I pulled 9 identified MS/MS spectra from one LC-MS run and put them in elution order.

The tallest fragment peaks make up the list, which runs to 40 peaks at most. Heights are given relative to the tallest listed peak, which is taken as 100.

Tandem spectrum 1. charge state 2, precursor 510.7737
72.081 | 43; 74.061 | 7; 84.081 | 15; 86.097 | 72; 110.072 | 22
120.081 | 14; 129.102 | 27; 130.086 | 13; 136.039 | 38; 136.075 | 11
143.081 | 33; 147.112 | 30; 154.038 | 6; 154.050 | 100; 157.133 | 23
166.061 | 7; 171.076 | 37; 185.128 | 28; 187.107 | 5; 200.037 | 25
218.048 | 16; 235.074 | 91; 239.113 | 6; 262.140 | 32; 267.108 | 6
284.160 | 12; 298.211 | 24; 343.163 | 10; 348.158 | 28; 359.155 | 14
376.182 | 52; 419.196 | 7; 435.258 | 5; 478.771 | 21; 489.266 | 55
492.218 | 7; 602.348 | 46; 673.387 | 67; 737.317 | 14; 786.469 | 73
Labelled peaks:
147.112	y1 +K
262.140	y2 +D
376.182	y3 +N
489.266	y4 +I
602.348	y5 +I
673.387	y6 +A
786.469	y7 +L
235.074	b2 +SM[Oxidation]
348.158	b3 +L
419.196	b4 +A
129.102	y1-H2O
130.086	y1-NH3
359.155	y3-NH3
171.076	b2-CH4SO
284.160	b3-CH4SO
478.771	precursor-CH4SO(2+)
157.133	LA-CO internal
185.128	LA internal
298.211	LAI internal
343.163	IND internal
84.081	K-NH3 immonium
86.097	L/I immonium
Likeliest peptide: SM[Oxidation]LAIINDK (very high, 99%)
Mass error: +0.7 ppm | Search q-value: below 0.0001 | Residues the ladder does not order: S1-M2

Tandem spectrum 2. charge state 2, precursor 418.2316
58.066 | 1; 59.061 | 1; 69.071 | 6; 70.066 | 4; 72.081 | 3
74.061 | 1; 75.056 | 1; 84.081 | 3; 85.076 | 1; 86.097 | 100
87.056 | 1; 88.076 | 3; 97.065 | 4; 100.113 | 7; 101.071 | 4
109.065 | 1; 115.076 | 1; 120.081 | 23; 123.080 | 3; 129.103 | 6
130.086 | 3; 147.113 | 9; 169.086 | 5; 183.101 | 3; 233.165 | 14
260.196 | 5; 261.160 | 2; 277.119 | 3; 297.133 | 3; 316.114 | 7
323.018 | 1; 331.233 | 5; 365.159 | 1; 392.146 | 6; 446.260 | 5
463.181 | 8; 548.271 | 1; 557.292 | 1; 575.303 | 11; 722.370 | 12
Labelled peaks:
147.113	y1 +K
260.196	y2 +I
331.233	y3 +A
446.260	y4 +D
575.303	y5 +E
722.370	y6 +F
261.160	b2 +IF
129.103	y1-H2O
130.086	y1-NH3
557.292	y5-H2O
233.165	a2
277.119	FE internal
316.114	EDA internal
392.146	FED internal
463.181	FEDA internal
84.081	K-NH3 immonium
86.097	L/I immonium
120.081	F immonium
Likeliest peptide: IFEDAIK (very high, 99%)
Mass error: -0.1 ppm | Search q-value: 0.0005 | Residues the ladder does not order: none

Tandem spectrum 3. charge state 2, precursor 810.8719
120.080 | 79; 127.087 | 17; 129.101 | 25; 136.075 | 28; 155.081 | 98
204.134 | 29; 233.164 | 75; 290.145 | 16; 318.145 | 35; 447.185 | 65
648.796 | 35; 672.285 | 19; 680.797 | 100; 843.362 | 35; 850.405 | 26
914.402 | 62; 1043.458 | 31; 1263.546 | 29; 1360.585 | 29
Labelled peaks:
204.134	y2 +GK
843.362	y7
914.402	y8 +A
1043.458	y9 +E
1263.546	y11 +GY
1360.585	y12 +P
680.797	y12(2+)
129.101	y1-H2O
850.405	y8-CH4SO
648.796	y12-CH4SO(2+)
672.285	y12-NH3(2+)
233.164	a2
127.087	PG-CO internal
155.081	PG internal
318.145	PGY internal
447.185	PGYE internal
120.080	F immonium
136.075	Y immonium
Likeliest peptide: FLPGYEASQM[Oxidation]NYGK (high, 90%)
Mass error: +0.2 ppm | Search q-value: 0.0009 | Residues the ladder does not order: F1-L2, G4-Y5, S8-Y12, G13-K14

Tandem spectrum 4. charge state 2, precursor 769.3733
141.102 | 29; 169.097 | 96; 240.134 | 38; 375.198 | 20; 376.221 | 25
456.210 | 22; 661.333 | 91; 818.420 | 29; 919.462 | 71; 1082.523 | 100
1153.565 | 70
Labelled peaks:
376.221	y4
818.420	y8
919.462	y9 +T
1082.523	y10 +Y
1153.565	y11 +A
661.333	y13(2+) +PA
456.210	b5
141.102	PA-CO internal
169.097	PA internal
240.134	PAA internal
Likeliest peptide: TDPAAYTEEAIAASK (high, 90%)
Mass error: +0.8 ppm | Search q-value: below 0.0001 | Residues the ladder does not order: T1-D2, P3-A4, E8-I11, A12-K15

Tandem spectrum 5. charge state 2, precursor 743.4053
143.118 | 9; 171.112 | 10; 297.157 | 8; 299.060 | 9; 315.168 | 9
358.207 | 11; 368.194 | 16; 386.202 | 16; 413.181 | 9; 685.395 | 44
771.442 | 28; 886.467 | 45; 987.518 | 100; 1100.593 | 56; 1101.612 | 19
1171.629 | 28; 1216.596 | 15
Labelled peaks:
771.442	y7
886.467	y8 +D
987.518	y9 +T
1100.593	y10 +I
1171.629	y11 +A
315.168	b4
386.202	b5 +A
297.157	b4-H2O
368.194	b5-H2O
358.207	a5
143.118	LG-CO internal
171.112	LG internal
Likeliest peptide: GGSLAITDANLQLGR (high, 90%)
Mass error: +0.9 ppm | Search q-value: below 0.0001 | Residues the ladder does not order: G1-L4, A9-R15

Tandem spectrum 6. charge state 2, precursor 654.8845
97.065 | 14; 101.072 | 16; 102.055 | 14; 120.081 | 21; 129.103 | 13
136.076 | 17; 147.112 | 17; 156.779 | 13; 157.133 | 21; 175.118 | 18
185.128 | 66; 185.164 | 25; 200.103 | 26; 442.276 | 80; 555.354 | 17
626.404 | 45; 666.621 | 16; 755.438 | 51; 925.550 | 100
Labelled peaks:
175.118	y1 +R
442.276	y4 +PGL
555.354	y5 +L
626.404	y6 +A
755.438	y7 +E
925.550	y9 +GL
185.128	b2 +LA
157.133	a2
200.103	AQ internal
101.072	Q immonium
102.055	E immonium
Likeliest peptide: LAAQGLEALPGLR (very high, 99%)
Mass error: -1.3 ppm | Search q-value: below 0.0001 | Residues the ladder does not order: L1-A2, A3-Q4, G5-L6, P10-L12

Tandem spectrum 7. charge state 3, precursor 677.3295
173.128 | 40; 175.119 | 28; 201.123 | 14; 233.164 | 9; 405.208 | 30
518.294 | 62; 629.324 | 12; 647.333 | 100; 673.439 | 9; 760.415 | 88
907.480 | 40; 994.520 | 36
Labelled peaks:
175.119	y1 +R
405.208	y3 +TE
518.294	y4 +L
647.333	y5 +E
760.415	y6 +I
907.480	y7 +F
994.520	y8 +S
201.123	b2 +SL
629.324	y5-H2O
173.128	a2
Likeliest peptide: SLTQM[Oxidation]GTATESFIELTER (high, 90%)
Mass error: -0.4 ppm | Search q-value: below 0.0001 | Residues the ladder does not order: S1-L2, T3-E10, T16-E17

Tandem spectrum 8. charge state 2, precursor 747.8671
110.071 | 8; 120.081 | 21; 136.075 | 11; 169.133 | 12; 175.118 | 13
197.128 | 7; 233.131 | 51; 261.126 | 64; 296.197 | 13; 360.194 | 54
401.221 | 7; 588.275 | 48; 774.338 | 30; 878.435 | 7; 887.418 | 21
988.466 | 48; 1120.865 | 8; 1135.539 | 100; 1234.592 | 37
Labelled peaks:
175.118	y1 +R
588.275	y4 +SYY
774.338	y6 +AD
887.418	y7 +L
988.466	y8 +T
1135.539	y9 +F
1234.592	y10 +V
261.126	b2 +M[Oxidation]L
360.194	b3 +V
197.128	b2-CH4SO
296.197	b3-CH4SO
233.131	a2
120.081	F immonium
136.075	Y immonium
Likeliest peptide: M[Oxidation]LVFTLADSYYR (very high, 99%)
Mass error: -1.9 ppm | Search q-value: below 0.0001 | Residues the ladder does not order: M1-L2, A7-D8, S9-Y11

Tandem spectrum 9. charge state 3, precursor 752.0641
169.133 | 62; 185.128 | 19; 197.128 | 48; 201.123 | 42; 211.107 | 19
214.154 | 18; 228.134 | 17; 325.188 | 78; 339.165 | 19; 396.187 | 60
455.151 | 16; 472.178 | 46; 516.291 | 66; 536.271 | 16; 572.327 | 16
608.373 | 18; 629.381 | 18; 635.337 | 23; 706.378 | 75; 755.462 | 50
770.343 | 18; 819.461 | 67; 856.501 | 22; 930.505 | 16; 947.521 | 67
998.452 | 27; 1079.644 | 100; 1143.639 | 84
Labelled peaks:
536.271	y4
635.337	y5 +V
706.378	y6 +A
819.461	y7 +I
947.521	y8 +Q
1143.639	y10 +PV
572.327	y10(2+)
998.452	b9
755.462	y7-CH4SO
930.505	y8-NH3
1079.644	y10-CH4SO
211.107	b2-H2O
339.165	b3-H2O
396.187	b4-H2O
201.123	a2
169.133	PV-CO internal
185.128	IA internal
197.128	PV internal
228.134	VQ internal
325.188	PVQ internal
472.178	QNND internal
608.373	PVQIAV internal
Likeliest peptide: EVQGLQNNDIPVQIAVM[Oxidation]ELK (high, 90%)
Mass error: +1.3 ppm | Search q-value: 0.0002 | Residues the ladder does not order: E1-D9, P11-V12, M17-K20

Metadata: Organism: Chlamydomonas reinhardtii. Recorded for this sample: material: soluble secretome of mating gametes; extract: SDS-PAGE gel slice, tryptic digest. enzyme=trypsin. Instrument: Orbitrap Fusion.